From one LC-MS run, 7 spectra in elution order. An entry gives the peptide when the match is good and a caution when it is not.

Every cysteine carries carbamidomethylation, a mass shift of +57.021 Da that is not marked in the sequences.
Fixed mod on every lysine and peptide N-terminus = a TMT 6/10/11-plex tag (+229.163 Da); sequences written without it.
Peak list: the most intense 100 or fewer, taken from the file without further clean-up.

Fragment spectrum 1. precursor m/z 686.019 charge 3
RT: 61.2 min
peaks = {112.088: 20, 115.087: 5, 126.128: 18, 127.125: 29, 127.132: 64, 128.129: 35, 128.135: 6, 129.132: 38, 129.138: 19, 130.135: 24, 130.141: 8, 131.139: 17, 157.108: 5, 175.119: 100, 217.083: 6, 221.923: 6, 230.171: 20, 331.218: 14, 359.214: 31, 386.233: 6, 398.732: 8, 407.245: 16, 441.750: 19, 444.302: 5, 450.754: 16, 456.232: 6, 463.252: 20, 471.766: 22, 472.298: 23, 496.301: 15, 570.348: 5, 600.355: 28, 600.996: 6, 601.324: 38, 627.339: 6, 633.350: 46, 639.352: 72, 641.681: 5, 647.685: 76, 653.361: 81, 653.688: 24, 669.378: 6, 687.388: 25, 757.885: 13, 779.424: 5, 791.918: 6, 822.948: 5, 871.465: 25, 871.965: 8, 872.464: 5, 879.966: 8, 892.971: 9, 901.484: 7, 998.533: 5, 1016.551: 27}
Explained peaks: 175.119 = y1+, 331.218 = y2+, 444.302 = y3+, 456.232 = y7++, 359.214 = b1+, 472.298 = b2+, 600.355 = b3+, 1016.551 = b7+, 157.108 = y1-H2O+, 570.348 = y5-H3PO4+, 407.245 = y7-H3PO4++, 471.766 = y8-H3PO4++, 669.378 = b4-H2O+, 998.533 = b7-H2O+, 757.885 = b12-H3PO4++, 653.361 = parent-H3PO4+++, 217.083 = int. TD, 112.088 = immonium R-NH3, 230.171 = whole tag, 126.128 = tag reporter, 127.125 = tag reporter, 127.132 = tag reporter, 128.129 = tag reporter, 128.135 = tag reporter, 129.132 = tag reporter, 129.138 = tag reporter, 130.135 = tag reporter, 130.141 = tag reporter, 131.139 = tag reporter
Candidate: EIQSITDESRGS[Phospho]IRR, 0.70; else EIQSITDES[Phospho]RGSIRR, 0.25
Localization is not certain.
From protein: Solute carrier family 12 member 5 (Slc12a5, Q91V14); Position in protein: 952-966; Species: Mus musculus

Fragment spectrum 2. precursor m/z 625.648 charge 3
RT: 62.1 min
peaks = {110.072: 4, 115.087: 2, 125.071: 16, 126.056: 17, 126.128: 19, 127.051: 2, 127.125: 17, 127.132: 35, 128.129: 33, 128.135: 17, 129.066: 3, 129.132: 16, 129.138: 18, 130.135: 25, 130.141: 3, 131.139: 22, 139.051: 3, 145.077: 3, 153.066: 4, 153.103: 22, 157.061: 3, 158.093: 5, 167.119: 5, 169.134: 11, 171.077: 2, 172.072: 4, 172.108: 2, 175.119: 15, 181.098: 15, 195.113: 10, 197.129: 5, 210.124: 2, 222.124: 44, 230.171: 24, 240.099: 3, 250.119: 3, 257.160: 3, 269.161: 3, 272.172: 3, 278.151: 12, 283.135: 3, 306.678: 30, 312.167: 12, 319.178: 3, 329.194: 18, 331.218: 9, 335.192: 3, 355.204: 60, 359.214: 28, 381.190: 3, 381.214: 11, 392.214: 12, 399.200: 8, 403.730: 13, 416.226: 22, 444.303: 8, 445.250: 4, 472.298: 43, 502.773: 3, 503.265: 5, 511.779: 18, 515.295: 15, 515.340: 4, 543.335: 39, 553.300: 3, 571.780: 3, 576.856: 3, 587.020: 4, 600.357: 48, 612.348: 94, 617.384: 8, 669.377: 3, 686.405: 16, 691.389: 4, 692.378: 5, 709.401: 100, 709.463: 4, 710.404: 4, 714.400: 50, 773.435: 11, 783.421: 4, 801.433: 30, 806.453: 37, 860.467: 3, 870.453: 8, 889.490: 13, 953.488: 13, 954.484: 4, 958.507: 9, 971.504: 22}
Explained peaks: 175.119 = y1+, 329.194 = y3+, 416.226 = y4+, 515.295 = y5+, 612.348 = y6+, 306.678 = y6++, 709.401 = y7+, 355.204 = y7++, 806.453 = y8+, 403.730 = y8++, 359.214 = b1+, 472.298 = b2+, 543.335 = b3+, 600.357 = b4+, 714.400 = b5+, 801.433 = b6+, 158.093 = y1-NH3+, 312.167 = y3-NH3+, 399.200 = y4-NH3+, 691.389 = y7-H2O+, 692.378 = y7-NH3+, 889.490 = y9-H3PO4+, 445.250 = y9-H3PO4++, 783.421 = b6-H2O+, 870.453 = b7-H2O+, 971.504 = b8-H3PO4+, 331.218 = a1+, 444.303 = a2+, 515.340 = a3+, 686.405 = a5+, 773.435 = a6+, 129.066 = int. AG, 167.119 = int. PP-CO, 169.134 = int. PV-CO, 172.072 = int. GN, 195.113 = int. PP, 197.129 = int. PV, 381.214 = int. PPVS, 230.171 = whole tag, 126.128 = tag reporter, 127.125 = tag reporter, 127.132 = tag reporter, 128.129 = tag reporter, 128.135 = tag reporter, 129.132 = tag reporter, 129.138 = tag reporter, 130.135 = tag reporter, 130.141 = tag reporter, 131.139 = tag reporter, 710.404 = y7+ iso1
Candidate: ELAGNSST[Phospho]PPPVSPGR, 0.98
Elemental formula: C74[13C]4H129N21[15N]O29P; Backbone bonds with an ion: 13 of 15; From protein: B-cell lymphoma/leukemia 11B (Bcl11b, Q99PV8); Position in protein: 369-384; Species: Mus musculus

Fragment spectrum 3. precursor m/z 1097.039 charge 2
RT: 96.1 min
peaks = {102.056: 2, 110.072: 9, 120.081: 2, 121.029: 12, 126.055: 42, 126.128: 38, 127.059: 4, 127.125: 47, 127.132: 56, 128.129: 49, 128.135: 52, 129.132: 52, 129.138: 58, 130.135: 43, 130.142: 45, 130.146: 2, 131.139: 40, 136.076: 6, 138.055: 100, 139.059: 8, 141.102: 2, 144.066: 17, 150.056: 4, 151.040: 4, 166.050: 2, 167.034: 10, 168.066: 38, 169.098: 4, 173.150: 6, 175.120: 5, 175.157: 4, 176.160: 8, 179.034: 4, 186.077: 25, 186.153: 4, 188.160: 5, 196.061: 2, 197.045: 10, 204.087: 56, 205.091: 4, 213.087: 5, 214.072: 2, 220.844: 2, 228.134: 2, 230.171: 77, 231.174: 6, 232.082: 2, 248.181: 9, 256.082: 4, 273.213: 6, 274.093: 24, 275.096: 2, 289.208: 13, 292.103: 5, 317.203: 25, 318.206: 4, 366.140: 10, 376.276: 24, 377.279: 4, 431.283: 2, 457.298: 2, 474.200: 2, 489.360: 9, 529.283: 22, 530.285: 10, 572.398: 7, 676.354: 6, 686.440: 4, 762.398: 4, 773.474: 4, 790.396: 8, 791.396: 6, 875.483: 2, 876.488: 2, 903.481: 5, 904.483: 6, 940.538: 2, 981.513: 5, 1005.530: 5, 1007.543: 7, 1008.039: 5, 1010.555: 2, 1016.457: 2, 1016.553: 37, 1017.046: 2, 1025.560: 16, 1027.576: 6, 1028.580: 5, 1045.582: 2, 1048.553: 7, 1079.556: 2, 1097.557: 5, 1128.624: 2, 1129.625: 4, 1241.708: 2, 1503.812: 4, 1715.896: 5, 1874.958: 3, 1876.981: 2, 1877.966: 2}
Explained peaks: 376.276 = y1+, 489.360 = y2+, 317.203 = b1+, 529.283 = b3+, 676.354 = b4+, 790.396 = b5+, 903.481 = b6+, 572.398 = y3-CH4SO+, 686.440 = y4-CH4SO+, 773.474 = y5-CH4SO+, 289.208 = a1+, 762.398 = a5+, 875.483 = a6+, 120.081 = immonium F, 230.171 = whole tag, 126.128 = tag reporter, 127.125 = tag reporter, 127.132 = tag reporter, 128.129 = tag reporter, 128.135 = tag reporter, 129.132 = tag reporter, 129.138 = tag reporter, 130.135 = tag reporter, 130.142 = tag reporter, 130.146 = tag reporter, 131.139 = tag reporter, 231.174 = whole tag iso1, 318.206 = b1+ iso1, 377.279 = y1+ iso1, 530.285 = b3+ iso1, 791.396 = b5+ iso1, 876.488 = a6+ iso1
Candidate: SPDFNLTGS[Phospho]QSNM[Oxidation]LK, 0.50; else SPDFNLTGSQS[Phospho]NM[Oxidation]LK, 0.40
Localization is not certain.
From protein: Glutamate receptor ionotropic, NMDA 2A (Grin2a, P35436); Position in protein: 882-896; Species: Mus musculus

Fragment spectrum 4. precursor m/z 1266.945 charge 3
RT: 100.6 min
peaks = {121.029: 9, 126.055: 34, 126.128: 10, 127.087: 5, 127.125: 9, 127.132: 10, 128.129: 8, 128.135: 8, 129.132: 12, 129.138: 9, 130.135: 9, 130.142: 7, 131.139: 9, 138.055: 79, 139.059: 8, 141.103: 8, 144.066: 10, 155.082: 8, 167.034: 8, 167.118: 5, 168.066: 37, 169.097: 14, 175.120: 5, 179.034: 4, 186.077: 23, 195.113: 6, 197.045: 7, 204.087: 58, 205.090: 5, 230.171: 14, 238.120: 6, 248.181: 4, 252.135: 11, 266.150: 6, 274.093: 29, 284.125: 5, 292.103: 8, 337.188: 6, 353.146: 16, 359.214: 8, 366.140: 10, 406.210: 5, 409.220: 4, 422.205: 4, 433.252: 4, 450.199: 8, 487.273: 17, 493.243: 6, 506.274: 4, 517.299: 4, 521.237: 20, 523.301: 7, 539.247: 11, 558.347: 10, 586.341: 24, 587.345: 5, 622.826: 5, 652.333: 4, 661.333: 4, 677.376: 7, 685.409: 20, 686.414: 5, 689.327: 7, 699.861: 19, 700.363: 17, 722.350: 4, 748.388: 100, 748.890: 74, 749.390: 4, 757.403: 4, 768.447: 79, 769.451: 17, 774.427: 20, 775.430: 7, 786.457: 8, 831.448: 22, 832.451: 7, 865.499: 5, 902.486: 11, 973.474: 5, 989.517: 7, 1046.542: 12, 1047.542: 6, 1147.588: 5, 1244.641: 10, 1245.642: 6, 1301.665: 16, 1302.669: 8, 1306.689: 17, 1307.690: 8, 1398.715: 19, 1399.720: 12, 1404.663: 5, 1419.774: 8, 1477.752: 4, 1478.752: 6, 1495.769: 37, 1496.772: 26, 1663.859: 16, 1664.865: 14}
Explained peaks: 175.120 = y1+, 523.301 = y5+, 677.376 = y7+, 774.427 = y8+, 831.448 = y9+, 902.486 = y10+, 989.517 = y11+, 1046.542 = y12+, 1147.588 = y13+, 1244.641 = y14+, 622.826 = y14++, 1301.665 = y15+, 1398.715 = y16+, 699.861 = y16++, 1495.769 = y17+, 748.388 = y17++, 1663.859 = y19+, 359.214 = b1+, 487.273 = b2+, 586.341 = b3+, 685.409 = b4+, 1404.663 = b11+, 409.220 = y4-NH3+, 506.274 = y5-NH3+, 757.403 = y8-NH3+, 1477.752 = y17-H2O+, 1478.752 = y17-NH3+, 768.447 = b5-H3PO4+, 865.499 = b6-H3PO4+, 1306.689 = b11-H3PO4+, 1419.774 = b12-H3PO4+, 558.347 = a3+, 127.087 = int. PG-CO, 141.103 = int. PA-CO, 155.082 = int. PG, 167.118 = int. PP-CO, 169.097 = int. PA, 195.113 = int. PP, 252.135 = int. PPG, 266.150 = int. PPA, 284.125 = int. PAD, 337.188 = int. PPAA, 406.210 = int. PGPPG, 539.247 = int. PPAASD, 230.171 = whole tag, 126.128 = tag reporter, 127.125 = tag reporter, 127.132 = tag reporter, 128.129 = tag reporter, 128.135 = tag reporter, 129.132 = tag reporter, 129.138 = tag reporter, 130.135 = tag reporter, 130.142 = tag reporter, 131.139 = tag reporter, 587.345 = b3+ iso1, 686.414 = b4+ iso1, 700.363 = y16++ iso1, 748.890 = y17++ iso1, 749.390 = y17++ iso2, 769.451 = b5-H3PO4+ iso1, 775.430 = y8+ iso1, 832.451 = y9+ iso1, 1047.542 = y12+ iso1, 1245.642 = y14+ iso1, 1302.669 = y15+ iso1, 1307.690 = b11-H3PO4+ iso1, 1399.720 = y16+ iso1, 1496.772 = y17+ iso1, 1664.865 = y19+ iso1
Candidate: EQVVT[Phospho]PPAASDIPADS[Phospho]PAPAPPGPTGSAGPPGPPGPR, 0.98
Elemental formula: C158[13C]4H255N42[15N]O58P2; Backbone bonds with an ion: 19 of 36; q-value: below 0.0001; From protein: SH3-containing GRB2-like protein 3-interacting protein 1 (Sgip1, Q8VD37); Position in protein: 331-367; Species: Mus musculus

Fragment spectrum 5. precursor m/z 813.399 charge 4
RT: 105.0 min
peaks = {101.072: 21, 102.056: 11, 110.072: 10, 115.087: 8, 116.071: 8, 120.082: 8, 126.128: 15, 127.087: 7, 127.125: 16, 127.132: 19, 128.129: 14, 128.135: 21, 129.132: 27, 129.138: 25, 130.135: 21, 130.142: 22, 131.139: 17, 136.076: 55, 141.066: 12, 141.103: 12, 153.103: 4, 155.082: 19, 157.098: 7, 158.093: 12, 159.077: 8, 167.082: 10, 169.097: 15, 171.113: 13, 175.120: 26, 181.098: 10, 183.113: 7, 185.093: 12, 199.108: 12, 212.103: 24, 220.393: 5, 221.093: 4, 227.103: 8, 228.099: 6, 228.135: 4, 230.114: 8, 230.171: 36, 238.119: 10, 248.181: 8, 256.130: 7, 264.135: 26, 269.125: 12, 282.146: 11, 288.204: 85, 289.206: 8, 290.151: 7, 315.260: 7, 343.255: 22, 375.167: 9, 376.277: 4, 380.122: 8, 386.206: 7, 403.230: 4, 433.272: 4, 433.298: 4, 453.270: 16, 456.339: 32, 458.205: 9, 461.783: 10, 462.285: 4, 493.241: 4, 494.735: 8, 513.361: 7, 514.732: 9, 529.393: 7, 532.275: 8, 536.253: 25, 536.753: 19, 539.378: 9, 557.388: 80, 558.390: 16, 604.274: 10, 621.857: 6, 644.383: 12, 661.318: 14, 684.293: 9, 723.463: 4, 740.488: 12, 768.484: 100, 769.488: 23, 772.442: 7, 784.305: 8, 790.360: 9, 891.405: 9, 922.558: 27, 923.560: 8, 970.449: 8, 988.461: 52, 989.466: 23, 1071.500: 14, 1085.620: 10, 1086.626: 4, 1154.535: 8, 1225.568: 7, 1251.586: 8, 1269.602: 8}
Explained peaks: 175.120 = y1+, 288.204 = y2+, 403.230 = y3+, 532.275 = y4+, 661.318 = y5+, 790.360 = y6+, 891.405 = y7+, 988.461 = y8+, 494.735 = y8++, 684.293 = y11++, 343.255 = b1+, 456.339 = b2+, 557.388 = b3+, 768.484 = b5+, 922.558 = b7+, 1085.620 = b8+, 158.093 = y1-NH3+, 386.206 = y3-NH3+, 970.449 = y8-H2O+, 1071.500 = y9-H3PO4+, 536.253 = y9-H3PO4++, 1269.602 = y11-H3PO4+, 539.378 = b3-H2O+, 315.260 = a1+, 529.393 = a3+, 740.488 = a5+, 127.087 = int. PG-CO, 141.066 = int. GT-H2O, 141.103 = int. PA-CO, 155.082 = int. PG, 157.098 = int. VG, 159.077 = int. GT, 167.082 = int. SP-H2O, 169.097 = int. PA, 171.113 = int. TP-CO, 181.098 = int. TP-H2O, 185.093 = int. SP, 199.108 = int. TP, 212.103 = int. PN, 221.093 = int. GY, 228.135 = int. QV, 230.114 = int. TQ, 238.119 = int. SPA-H2O, 256.130 = int. SPA, 269.125 = int. NPG, 375.167 = int. PGYG, 380.122 = int. PTT[Phospho], 604.274 = int. PGYGTQ, 101.072 = immonium Q, 102.056 = immonium E, 136.076 = immonium Y, 230.171 = whole tag, 126.128 = tag reporter, 127.125 = tag reporter, 127.132 = tag reporter, 128.129 = tag reporter, 128.135 = tag reporter, 129.132 = tag reporter, 129.138 = tag reporter, 130.135 = tag reporter, 130.142 = tag reporter, 131.139 = tag reporter, 289.206 = y2+ iso1, 536.753 = y9-H3PO4++ iso1, 558.390 = b3+ iso1, 769.488 = b5+ iso1, 923.560 = b7+ iso1, 989.466 = y8+ iso1, 1086.626 = b8+ iso1
Candidate: LLTPNPGYGTQVGTSPAPTT[Phospho]PTEEEDLR, 0.99
Elemental formula: C135[13C]4H222N34[15N]O52P; Backbone bonds with an ion: 15 of 27; From protein: Mucolipin-1 (Mcoln1, Q99J21); Position in protein: 15-42; Species: Mus musculus

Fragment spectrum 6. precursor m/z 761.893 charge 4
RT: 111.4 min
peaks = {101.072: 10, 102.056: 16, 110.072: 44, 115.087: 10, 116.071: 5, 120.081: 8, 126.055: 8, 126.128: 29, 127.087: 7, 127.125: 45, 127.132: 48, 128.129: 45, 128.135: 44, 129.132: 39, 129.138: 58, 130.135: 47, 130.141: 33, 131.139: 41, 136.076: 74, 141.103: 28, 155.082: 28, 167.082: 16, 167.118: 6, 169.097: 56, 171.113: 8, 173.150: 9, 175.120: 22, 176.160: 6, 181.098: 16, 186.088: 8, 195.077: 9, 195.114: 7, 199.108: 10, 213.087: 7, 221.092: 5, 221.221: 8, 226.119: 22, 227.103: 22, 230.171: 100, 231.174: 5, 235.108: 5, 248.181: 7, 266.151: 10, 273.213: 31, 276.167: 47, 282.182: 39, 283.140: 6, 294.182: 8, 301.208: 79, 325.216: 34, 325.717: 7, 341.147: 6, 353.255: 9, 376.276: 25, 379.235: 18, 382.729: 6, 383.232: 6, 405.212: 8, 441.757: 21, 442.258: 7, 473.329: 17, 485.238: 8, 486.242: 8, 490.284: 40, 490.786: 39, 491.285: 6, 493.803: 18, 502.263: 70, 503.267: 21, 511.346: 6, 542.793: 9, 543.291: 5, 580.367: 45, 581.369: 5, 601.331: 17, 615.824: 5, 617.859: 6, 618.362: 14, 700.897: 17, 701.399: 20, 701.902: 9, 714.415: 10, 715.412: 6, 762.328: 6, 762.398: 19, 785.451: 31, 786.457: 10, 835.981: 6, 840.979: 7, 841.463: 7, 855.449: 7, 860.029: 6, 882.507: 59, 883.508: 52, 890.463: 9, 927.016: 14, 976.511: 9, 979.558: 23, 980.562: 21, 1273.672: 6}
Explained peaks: 175.120 = y1+, 276.167 = y2+, 405.212 = y3+, 502.263 = y4+, 601.331 = y5+, 714.415 = y6+, 785.451 = y7+, 882.507 = y8+, 441.757 = y8++, 979.558 = y9+, 490.284 = y9++, 301.208 = b1+, 511.346 = b3+, 485.238 = y4-NH3+, 580.367 = b4-H3PO4+, 617.859 = b10-H3PO4++, 855.449 = b14-NH3++, 273.213 = a1+, 266.151 = int. PPA, 282.182 = int. PAL, 379.235 = int. PPAL, 102.056 = immonium E, 230.171 = whole tag, 126.128 = tag reporter, 127.125 = tag reporter, 127.132 = tag reporter, 128.129 = tag reporter, 128.135 = tag reporter, 129.132 = tag reporter, 129.138 = tag reporter, 130.135 = tag reporter, 130.141 = tag reporter, 131.139 = tag reporter, 231.174 = whole tag iso1, 442.258 = y8++ iso1, 490.786 = y9++ iso1, 491.285 = y9++ iso2, 503.267 = y4+ iso1, 581.369 = b4-H3PO4+ iso1, 715.412 = y6+ iso1, 786.457 = y7+ iso1, 883.508 = y8+ iso1, 980.562 = y9+ iso1
Candidate: APLS[Phospho]PSLNSRPSPISAT[Phospho]PPALVPETR, 0.40; else APLS[Phospho]PSLNSRPS[Phospho]PISATPPALVPETR, 0.35; else APLS[Phospho]PSLNSRPSPIS[Phospho]ATPPALVPETR, 0.15
Localization is not certain.
From protein: F-box only protein 42 (Fbxo42, Q6PDJ6); Position in protein: 362-387; Species: Mus musculus

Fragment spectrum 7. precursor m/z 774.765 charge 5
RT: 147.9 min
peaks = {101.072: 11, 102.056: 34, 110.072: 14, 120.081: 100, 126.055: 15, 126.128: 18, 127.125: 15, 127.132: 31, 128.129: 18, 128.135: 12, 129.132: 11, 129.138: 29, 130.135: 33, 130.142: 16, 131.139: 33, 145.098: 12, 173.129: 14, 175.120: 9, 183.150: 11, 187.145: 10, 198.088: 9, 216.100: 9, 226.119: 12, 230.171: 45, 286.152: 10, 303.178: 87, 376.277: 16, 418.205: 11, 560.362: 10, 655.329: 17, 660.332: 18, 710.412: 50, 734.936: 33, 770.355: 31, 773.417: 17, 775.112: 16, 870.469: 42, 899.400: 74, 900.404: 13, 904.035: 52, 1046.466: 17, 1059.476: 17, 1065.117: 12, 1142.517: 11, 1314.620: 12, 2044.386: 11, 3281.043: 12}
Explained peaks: 175.120 = y1+, 303.178 = y2+, 418.205 = y3+, 660.332 = y5+, 870.469 = y7+, 655.329 = b3+, 770.355 = b4+, 899.400 = b5+, 1046.466 = b6+, 286.152 = y2-NH3+, 198.088 = int. QS-H2O, 216.100 = int. QS, 101.072 = immonium Q, 102.056 = immonium E, 120.081 = immonium F, 230.171 = whole tag, 126.128 = tag reporter, 127.125 = tag reporter, 127.132 = tag reporter, 128.129 = tag reporter, 128.135 = tag reporter, 129.132 = tag reporter, 129.138 = tag reporter, 130.135 = tag reporter, 130.142 = tag reporter, 131.139 = tag reporter, 900.404 = b5+ iso1
Candidate: YFDDEFTAQSITITPPDRY[Phospho]DSLDPLELDQR, 0.25; else YFDDEFTAQSITIT[Phospho]PPDRYDSLDPLELDQR, 0.20; else YFDDEFTAQSITITPPDRYDS[Phospho]LDPLELDQR, 0.15; else YFDDEFTAQS[Phospho]ITITPPDRYDSLDPLELDQR, 0.10
Localization is not certain.

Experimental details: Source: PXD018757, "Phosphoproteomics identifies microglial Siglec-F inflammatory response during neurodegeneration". The biological source of the sample is Mus musculus. The sample: method: TMT labelled, phosphopeptide enrichment, LC-MS/MS. Protein cleavage by trypsin. For these spectra the fragmentation method was HCD.